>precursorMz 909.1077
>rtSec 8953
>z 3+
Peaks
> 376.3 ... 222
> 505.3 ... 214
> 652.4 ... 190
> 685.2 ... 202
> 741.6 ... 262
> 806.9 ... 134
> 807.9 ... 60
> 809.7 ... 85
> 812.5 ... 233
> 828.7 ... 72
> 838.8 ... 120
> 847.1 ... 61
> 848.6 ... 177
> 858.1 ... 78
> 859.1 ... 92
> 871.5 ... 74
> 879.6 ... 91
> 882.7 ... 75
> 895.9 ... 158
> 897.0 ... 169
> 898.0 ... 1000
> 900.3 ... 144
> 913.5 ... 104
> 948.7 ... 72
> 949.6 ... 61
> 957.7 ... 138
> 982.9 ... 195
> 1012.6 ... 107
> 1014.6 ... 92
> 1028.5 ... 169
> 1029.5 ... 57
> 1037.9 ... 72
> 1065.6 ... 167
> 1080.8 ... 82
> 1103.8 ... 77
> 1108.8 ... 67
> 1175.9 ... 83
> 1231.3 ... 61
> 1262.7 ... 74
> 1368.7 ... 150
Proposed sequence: (+229.16)-WSC(+57.02)TDFDNILMTVTC(+57.02)FEK(+229.16) - 0.90
Chemical formula: C115[13C]8H187N25[15N]2O36S3; Calculated monoisotopic mass: 2724.3003 Da; Precursor error: +0.3 ppm; Matched intensity: 62%; Bond coverage: 10 of 17; Protein's organism: Homo sapiens
Fragment ions: 376.3 is y1, 505.3 is y2, 652.4 is y3, 812.5 is y4, 913.5 is y5, 1012.6 is y6, 879.6 is b5, 1368.7 is b9, 685.2 is b9²⁺, 741.6 is b10²⁺, 806.9 is b11²⁺, 957.7 is b14²⁺, 1175.9 is b17²⁺, 848.6 is b12-H2O²⁺, 898.0 is b13-H2O²⁺, 948.7 is b14-H2O²⁺, 1028.5 is b15-H2O²⁺

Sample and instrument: Source species: Homo sapiens. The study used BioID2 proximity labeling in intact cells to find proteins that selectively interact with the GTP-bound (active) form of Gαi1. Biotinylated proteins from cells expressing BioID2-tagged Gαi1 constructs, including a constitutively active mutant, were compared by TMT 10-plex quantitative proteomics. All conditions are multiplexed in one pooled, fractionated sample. The sample was digested using trypsin. Acquisition: CID on Orbitrap Fusion. MS2 resolution: low (0.5 m/z tolerance).